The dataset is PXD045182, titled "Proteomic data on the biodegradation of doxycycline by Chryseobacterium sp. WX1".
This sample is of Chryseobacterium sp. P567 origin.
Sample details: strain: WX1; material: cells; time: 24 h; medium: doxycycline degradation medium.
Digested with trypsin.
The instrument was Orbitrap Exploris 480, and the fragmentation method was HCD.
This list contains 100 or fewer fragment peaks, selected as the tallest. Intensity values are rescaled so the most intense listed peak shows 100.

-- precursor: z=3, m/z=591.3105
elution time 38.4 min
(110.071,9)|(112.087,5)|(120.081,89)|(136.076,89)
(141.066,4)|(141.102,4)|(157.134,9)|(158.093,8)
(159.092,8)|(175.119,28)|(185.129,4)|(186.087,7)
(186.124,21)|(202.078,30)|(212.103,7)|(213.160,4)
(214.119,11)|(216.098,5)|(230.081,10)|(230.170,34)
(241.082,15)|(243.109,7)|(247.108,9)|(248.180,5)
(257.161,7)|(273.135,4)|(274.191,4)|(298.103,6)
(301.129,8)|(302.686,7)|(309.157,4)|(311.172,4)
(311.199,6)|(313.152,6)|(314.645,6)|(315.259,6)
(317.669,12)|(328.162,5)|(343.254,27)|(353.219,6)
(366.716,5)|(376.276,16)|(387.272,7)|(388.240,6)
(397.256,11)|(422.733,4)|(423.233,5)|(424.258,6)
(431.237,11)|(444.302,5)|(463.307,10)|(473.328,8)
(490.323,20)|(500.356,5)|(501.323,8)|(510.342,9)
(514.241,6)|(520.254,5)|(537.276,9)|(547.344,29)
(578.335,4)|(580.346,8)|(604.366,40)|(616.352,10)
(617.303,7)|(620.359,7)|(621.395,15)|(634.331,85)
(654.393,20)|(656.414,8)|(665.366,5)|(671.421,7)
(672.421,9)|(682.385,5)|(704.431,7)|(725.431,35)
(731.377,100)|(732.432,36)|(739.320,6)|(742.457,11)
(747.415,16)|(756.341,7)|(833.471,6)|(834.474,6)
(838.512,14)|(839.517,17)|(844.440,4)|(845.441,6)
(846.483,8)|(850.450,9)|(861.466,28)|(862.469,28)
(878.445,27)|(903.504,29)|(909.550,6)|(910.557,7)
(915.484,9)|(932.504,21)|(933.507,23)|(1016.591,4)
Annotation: 175.119 -> y1; 423.233 -> y3; 537.276 -> y4; 634.331 -> y5; 317.669 -> y5++; 747.415 -> y6; 846.483 -> y7; 903.504 -> y8; 1016.591 -> y9; 214.119 -> b2; 328.162 -> b3; 514.241 -> b4; 756.341 -> b6; 158.093 -> y1-NH3; 520.254 -> y4-NH3; 617.303 -> y5-NH3; 309.157 -> y5-NH3++; 739.320 -> b6-NH3; 186.124 -> a2; 313.152 -> int PNT; 424.258 -> int VIPN; 112.087 -> imm R-NH3; 120.081 -> imm F; 159.092 -> imm W
Rank 1: NVNWNQLGVIPNTFR
Confidence: almost certain, 99%
Calculated mass: 1770.9166 Da; Mass error: -3.9 ppm; Intensity explained: 27%; Cleavages seen: 11 of 14; Measured neutral mass: 1770.910 Da